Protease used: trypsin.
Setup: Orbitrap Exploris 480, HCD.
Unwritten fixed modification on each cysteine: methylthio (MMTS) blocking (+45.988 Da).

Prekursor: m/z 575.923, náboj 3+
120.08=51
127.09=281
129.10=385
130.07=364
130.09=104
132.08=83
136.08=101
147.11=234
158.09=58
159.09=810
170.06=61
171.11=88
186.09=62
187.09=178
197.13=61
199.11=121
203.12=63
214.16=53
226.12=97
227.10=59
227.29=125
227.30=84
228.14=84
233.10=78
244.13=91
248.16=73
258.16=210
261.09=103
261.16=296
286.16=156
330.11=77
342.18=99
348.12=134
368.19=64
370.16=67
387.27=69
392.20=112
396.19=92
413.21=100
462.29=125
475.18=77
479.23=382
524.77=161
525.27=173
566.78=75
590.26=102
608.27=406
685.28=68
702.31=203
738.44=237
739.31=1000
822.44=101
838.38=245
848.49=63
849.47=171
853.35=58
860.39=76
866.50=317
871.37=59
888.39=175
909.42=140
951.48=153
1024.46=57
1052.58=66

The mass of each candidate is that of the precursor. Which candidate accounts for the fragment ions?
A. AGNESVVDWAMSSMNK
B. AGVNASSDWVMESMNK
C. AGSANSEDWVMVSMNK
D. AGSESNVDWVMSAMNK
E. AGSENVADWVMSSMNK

It's B: AGVNASSDWVMESMNK. The b and y ions that match come to 4 for A, 14 for B, 4 for C, 3 for D and 4 for E.

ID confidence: firm
Peaks accounted for: 147.11 [y1], 261.16 [y2], 392.20 [y3], 479.23 [y4], 608.27 [y5], 739.31 [y6], 370.16 [y6 2+], 838.38 [y7], 1024.46 [y8], 228.14 [b3], 342.18 [b4], 413.21 [b5], 702.31 [b8], 888.39 [b9], 129.10 [y1-H2O], 130.09 [y1-NH3], 244.13 [y2-NH3], 590.26 [y5-H2O], 396.19 [b5-NH3], 685.28 [b8-NH3], 871.37 [b9-NH3], 860.39 [a9], 158.09 [internal NA-CO], 186.09 [internal NA], 233.10 [internal ME-CO], 258.16 [internal WV-CO], 261.09 [internal ME], 286.16 [internal WV], 330.11 [internal MES-H2O], 348.12 [internal MES], 159.09 [imm. W]